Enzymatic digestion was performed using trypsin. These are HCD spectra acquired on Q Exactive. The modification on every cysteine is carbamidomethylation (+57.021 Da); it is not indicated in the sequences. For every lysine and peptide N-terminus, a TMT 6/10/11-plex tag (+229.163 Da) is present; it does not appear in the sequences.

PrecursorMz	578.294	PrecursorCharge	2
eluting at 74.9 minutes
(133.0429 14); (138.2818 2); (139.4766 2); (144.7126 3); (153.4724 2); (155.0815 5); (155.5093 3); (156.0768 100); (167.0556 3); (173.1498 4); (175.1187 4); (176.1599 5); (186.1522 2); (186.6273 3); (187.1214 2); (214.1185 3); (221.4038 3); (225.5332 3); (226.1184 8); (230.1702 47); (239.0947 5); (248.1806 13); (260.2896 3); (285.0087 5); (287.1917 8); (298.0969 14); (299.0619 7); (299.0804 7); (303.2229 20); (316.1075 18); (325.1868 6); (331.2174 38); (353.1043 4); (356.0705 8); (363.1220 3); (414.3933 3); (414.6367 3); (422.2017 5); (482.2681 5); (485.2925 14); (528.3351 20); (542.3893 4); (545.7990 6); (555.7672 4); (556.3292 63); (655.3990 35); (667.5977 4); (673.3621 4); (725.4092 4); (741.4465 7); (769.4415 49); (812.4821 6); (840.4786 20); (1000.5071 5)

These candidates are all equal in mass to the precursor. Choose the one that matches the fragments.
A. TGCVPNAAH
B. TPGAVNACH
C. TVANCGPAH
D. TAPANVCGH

B (TPGAVNACH). How many b and y ions does each candidate match? 3 for A, 9 for B, 3 for C and 3 for D.

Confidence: very high, 99%
Ions assigned:
- 156.08: y1
- 316.11: y2
- 331.22: b1
- 485.29: b3
- 556.33: b4
- 655.40: b5
- 769.44: b6
- 840.48: b7
- 1000.51: b8
- 298.10: y2-H2O
- 303.22: a1
- 528.34: a4
- 741.45: a6
- 812.48: a7
- 155.08: internal-PG
- 214.12: internal-VN
- 226.12: internal-PGA
- 325.19: internal-PGAV
- 133.04: immonium C(cam)
- 230.17: tag ion